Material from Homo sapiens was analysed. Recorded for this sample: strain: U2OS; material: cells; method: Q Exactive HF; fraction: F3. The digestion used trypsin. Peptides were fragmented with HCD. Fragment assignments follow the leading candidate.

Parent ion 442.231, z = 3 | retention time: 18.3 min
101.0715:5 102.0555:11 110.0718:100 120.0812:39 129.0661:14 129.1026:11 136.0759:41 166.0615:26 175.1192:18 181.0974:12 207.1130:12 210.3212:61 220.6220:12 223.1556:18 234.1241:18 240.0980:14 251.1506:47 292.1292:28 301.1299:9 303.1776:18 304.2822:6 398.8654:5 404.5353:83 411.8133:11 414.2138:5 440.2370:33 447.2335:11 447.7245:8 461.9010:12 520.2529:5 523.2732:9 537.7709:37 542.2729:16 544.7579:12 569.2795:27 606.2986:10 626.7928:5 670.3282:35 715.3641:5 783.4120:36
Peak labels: 175.12 y1, 303.18 y2, 440.24 y3, 220.62 y3++, 569.28 y4, 670.33 y5, 783.41 y6, 537.77 y8++, 606.30 y9++, 404.54 y9+++, 251.15 b2, 414.21 b3, 542.27 b4, 447.23 y7-H2O++, 447.72 y7-NH3++, 223.16 a2, 292.13 internal YQ, 301.13 internal HY, 101.07 imm Q, 102.06 imm E, 110.07 imm H, 136.08 imm Y
Proposed sequence: LHYQLTEHQR (99%)
Modified residues: none; Formula: C58H89N19O17; Backbone bonds with an ion: 9 of 9; From protein: Zinc finger protein 546 (ZNF546, Q86UE3); Protein positions: 340-349